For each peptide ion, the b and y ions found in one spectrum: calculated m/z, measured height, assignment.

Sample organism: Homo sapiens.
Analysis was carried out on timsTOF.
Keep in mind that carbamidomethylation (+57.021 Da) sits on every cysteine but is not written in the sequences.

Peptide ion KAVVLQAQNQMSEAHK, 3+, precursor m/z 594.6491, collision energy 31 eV
355.209, 0.23 "y3"; 355.732, 0.43 "b7(2+)"; 398.276, 0.23 "b4"
511.360, 1.00 "b5"; 540.812, 0.50 "b10(2+)"; 571.283, 0.39 "y5"
572.264, 0.55 "y10(2+)"; 636.294, 0.67 "y11(2+)"; 639.419, 0.43 "b6"
702.324, 0.38 "y6"; 710.456, 0.21 "b7"; 830.383, 0.33 "y7"
838.515, 0.47 "b8"; 944.425, 0.37 "y8"; 952.557, 0.57 "b9"
1143.521, 0.35 "y10"

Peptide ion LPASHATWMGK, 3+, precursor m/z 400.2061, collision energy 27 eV
335.175, 0.77 "y3"; 415.703, 0.70 "y7(2+)"; 494.737, 0.71 "y9(2+)"
521.254, 0.23 "y4"; 543.263, 0.61 "y10(2+)"; 622.302, 0.41 "y5"
693.339, 1.00 "y6"; 830.398, 0.33 "y7"; 917.430, 0.52 "y8"

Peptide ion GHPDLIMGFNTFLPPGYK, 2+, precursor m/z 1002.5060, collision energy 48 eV
464.250, 0.73 "y4"; 520.251, 0.90 "b5"; 561.303, 1.00 "y5"
633.336, 0.72 "b6"; 674.387, 0.99 "y6"; 764.376, 0.53 "b7"
1240.636, 0.40 "y11"

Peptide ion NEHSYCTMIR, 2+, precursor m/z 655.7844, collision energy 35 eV
381.152, 0.38 "b3"; 468.184, 0.36 "b4"; 520.291, 0.31 "y4"
631.247, 0.12 "b5"; 680.322, 1.00 "y5"; 791.278, 0.18 "b6"
843.385, 0.34 "y6"; 892.325, 0.46 "b7"; 930.417, 0.21 "y7"
1067.476, 0.34 "y8"